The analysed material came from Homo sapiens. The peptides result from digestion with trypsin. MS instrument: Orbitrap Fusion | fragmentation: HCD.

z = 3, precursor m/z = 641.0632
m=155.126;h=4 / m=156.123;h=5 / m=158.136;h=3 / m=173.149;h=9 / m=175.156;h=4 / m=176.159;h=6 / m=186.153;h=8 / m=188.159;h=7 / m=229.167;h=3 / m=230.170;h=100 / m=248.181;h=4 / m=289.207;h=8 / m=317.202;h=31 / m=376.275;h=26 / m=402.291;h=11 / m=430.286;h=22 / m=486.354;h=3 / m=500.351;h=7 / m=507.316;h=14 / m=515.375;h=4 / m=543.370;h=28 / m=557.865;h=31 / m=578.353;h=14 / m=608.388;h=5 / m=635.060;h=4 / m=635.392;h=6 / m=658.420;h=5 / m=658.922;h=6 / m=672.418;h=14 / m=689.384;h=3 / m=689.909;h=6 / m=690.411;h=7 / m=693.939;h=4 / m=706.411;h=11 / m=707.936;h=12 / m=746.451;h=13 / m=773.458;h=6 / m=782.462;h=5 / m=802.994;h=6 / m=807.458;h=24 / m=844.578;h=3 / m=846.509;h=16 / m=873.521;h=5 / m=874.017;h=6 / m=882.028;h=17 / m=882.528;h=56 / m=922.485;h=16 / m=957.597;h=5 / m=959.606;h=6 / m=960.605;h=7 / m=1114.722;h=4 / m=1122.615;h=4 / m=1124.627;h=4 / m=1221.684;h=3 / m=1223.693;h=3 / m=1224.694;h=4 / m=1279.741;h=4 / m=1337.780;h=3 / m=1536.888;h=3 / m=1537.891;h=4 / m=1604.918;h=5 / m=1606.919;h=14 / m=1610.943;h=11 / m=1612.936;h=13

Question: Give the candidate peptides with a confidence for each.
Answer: (+229.16)-SILVK(+229.16)DTQAMK(+229.16), 0.99

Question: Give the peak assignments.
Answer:
- 230.17: intact tag
- 289.21: a1
- 317.20: b1
- 376.28: y1
- 402.29: a2
- 430.29: b2
- 500.35: b5++
- 507.32: y2
- 515.38: a3
- 543.37: b3
- 557.87: b6++
- 578.35: y3
- 608.39: b7++
- 635.06: precursor-H2O+++
- 635.39: precursor-NH3+++
- 672.42: b8++
- 689.38: y4-NH3
- 689.91: y8++
- 690.41: y8++ iso1
- 706.41: y4
- 707.94: b9++
- 746.45: y9++
- 773.46: b10++
- 802.99: y10++
- 807.46: y5
- 922.49: y6
- 1114.72: b6
- 1279.74: y7

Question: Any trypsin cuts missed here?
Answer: 1 missed: after K5.

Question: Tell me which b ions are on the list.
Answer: b1, b2, b3, b5, b6, b7, b8, b9 and b10.

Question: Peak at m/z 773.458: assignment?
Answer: m/z: 773.458 | Ion: b10++ | Description: the first 10 residues (SILVKDTQAM), charge 2+